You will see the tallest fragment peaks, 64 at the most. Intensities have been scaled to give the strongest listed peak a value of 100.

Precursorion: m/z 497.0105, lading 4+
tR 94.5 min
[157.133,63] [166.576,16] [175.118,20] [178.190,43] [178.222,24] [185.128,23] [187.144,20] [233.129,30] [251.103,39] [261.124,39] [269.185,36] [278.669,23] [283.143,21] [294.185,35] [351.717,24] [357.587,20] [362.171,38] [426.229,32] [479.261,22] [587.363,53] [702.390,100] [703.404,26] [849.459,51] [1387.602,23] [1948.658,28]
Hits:
* ALERFLQDYFDGNLKR, probability 90%
Elemental formula: C90H137N25O26
Monoisotopic mass: 1984.0167 Da
Precursor mass error: -1.9 ppm
Share of listed intensity explained: 41%
Cleavages seen: 5 of 15
Taxon: Homo sapiens
Neutral mass: 1984.013 Da
Residues the ladder does not order: A1-L2, E3-Y9, G12-K15
Identified fragments:
| m/z | ion |
|---|---|
| 157.133 | a2+ |
| 175.118 | y1+ |
| 185.128 | b2+ |
| 294.185 | y5++ |
| 587.363 | y5+ |
| 702.390 | y6+ |
| 849.459 | y7+ |

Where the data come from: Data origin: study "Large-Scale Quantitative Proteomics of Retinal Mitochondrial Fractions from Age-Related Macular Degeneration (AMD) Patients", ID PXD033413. This one is from Homo sapiens. Sample details: material: retinal pigment epithelium, organelle-enriched fraction; clinical group: no AMD (Minnesota Grading System stage 1). Proteins were proteolysed with trypsin. Analysis was carried out on Orbitrap Fusion Lumos.